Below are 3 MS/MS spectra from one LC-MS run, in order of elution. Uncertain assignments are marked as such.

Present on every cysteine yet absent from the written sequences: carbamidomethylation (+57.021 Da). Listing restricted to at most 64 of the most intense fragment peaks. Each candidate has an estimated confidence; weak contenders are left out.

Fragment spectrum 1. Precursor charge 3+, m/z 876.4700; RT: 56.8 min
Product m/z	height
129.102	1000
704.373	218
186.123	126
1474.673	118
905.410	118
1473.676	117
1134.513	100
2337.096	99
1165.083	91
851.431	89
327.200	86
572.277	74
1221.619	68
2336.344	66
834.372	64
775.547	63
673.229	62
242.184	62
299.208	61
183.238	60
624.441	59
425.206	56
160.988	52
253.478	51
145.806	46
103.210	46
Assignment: VKGLILTLKGEPGGQTQAFDFYSR selected as M+2 (0.75); else VKGLILTLKGEPGGQ[Deamidated]TQAFDFYSR selected as M+1 (0.15)
Protein: Phenazine biosynthesis-like domain-containing protein (PBLD, P30039)
Residues: 193-216
Observed mass: 2626.388 Da (M+2 peak)
Fragment assignments under the best match: y3+ (425.206), y4+ (572.277), b6+ (624.441), y6+ (834.372), y7+ (905.410), y9+ (1134.513), y13+ (1473.676), y13+ isotope (1474.673)

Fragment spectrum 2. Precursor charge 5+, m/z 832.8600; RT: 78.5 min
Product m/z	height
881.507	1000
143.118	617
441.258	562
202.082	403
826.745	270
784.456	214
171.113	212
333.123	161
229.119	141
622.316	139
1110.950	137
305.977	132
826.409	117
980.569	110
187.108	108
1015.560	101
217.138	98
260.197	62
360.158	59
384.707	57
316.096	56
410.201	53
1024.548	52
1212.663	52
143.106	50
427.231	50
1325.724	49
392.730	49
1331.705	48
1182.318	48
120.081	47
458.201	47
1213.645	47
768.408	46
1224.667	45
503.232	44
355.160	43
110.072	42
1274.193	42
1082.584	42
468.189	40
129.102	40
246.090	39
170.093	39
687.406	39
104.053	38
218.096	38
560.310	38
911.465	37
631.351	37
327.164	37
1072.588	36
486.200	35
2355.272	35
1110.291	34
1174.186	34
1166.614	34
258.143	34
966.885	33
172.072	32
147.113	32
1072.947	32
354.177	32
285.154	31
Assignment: GISNMLDVNGLFTLSHITQLVLSHNKLTMVPPNIAELK selected as M+2 (0.50); else GISNMLDVN[Deamidated]GLFTLSHITQLVLSHNKLTMVPPNIAELK selected as M+1 (0.30); else GISNMLDVNGLFTLSHITQLVLSHN[Deamidated]KLTMVPPNIAELK selected as M+1 (0.05)
Protein: Ras suppressor protein 1 (RSU1, Q15404)
Residues: 26-63
Observed mass: 4159.264 Da (M+2 peak)
Fragment assignments under the best match: imm(M) (104.053), imm(H) (110.072), imm(F) (120.081), y1-H2O+ (129.102), a2+ (143.118), y1+ (147.113), b2+ (171.113), internal-NG (172.072), internal-SN (202.082), internal-NM-CO (218.096), internal-LD (229.119), internal-NM (246.090), b3+ (258.143), y2+ (260.197), internal-NGL (285.154), internal-SNM (333.123), b4-H2O+ (354.177), b4-NH3+ (355.160), internal-MLD (360.158), y7++ (392.730), y8++ (441.258), b5-NH3+ (486.200), b5+ (503.232), internal-PPNIAE (622.316), y6+ (687.406), y7+ (784.456), y8+ (881.507), y9+ (980.569), y27+++ (1015.560), y30+++ (1110.291), y11+ (1212.663), y12+ (1325.724)

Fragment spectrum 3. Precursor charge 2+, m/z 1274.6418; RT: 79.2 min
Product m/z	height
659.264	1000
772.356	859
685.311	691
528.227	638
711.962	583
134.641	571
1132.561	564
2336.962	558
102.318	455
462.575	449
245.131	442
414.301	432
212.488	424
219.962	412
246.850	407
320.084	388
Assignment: [Delta:H(2)C(2)]-ICNNMLLAISM[Oxidation]IGTAEAMNLGIR (0.40)
Observed mass: 2547.269 Da
Fragment assignments: b4+ (528.227), b5+ (659.264), b6+ (772.356), y11+ (1132.561)

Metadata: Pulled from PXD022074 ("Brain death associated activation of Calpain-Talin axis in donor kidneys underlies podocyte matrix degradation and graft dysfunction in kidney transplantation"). Organism(s): Homo sapiens. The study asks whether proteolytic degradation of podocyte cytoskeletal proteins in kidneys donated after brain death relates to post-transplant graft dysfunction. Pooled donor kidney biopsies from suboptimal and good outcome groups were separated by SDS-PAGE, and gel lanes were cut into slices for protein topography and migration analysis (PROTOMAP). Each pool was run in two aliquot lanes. The sample: run type: fraction series; material: kidney cortex biopsy, pooled; fraction: gel slice 17. Digest: trypsin. The data come from Q Exactive HF.